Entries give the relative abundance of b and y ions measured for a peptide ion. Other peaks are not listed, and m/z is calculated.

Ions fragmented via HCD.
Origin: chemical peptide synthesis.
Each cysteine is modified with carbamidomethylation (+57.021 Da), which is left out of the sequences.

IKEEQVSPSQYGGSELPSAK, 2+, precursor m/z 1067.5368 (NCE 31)
```text
147.113 <4%> <y1>
218.150 <11%> <y2>
242.186 <11%> <b2>
305.182 <7%> <y3>
371.229 <11%> <b3>
402.235 <100%> <y4>
500.271 <5%> <b4>
515.319 <16%> <y5>
628.330 <9%> <b5>
702.344 <4%> <b13 2+>
727.398 <25%> <b6>
731.393 <6%> <y7>
788.415 <5%> <y8>
810.381 <2%> <b15 2+>
814.430 <21%> <b7>
845.436 <19%> <y9>
911.483 <2%> <b8>
994.484 <2%> <b19 2+>
1008.500 <14%> <y10>
1010.995 <6%> <y19 2+>
1136.558 <4%> <y11>
1223.590 <5%> <y12>
1289.637 <5%> <b11>
1320.643 <56%> <y13>
1407.675 <54%> <y14>
1506.743 <12%> <y15>
1619.755 <7%> <b15>
1634.802 <4%> <y16>
1732.839 <9%> <b16>
1763.845 <3%> <y17>
1892.887 <4%> <y18>
```

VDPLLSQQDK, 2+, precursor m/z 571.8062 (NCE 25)
```text
215.103 <7%> <b2>
312.155 <2%> <b3>
425.239 <2%> <b4>
464.759 <100%> <y8 2+>
522.272 <4%> <y9 2+>
538.324 <2%> <b5>
605.289 <8%> <y5>
718.373 <8%> <y6>
831.457 <2%> <y7>
928.510 <7%> <y8>
```

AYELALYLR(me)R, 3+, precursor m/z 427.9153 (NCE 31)
```text
175.119 <11%> <y1>
235.108 <8%> <b2>
311.195 <2%> <y4 2+>
364.150 <2%> <b3>
367.737 <5%> <y5 2+>
403.256 <18%> <y6 2+>
458.320 <2%> <y3>
459.798 <43%> <y7 2+>
524.319 <100%> <y8 2+>
605.851 <27%> <y9 2+>
621.383 <3%> <y4>
734.467 <2%> <y5>
805.504 <2%> <y6>
```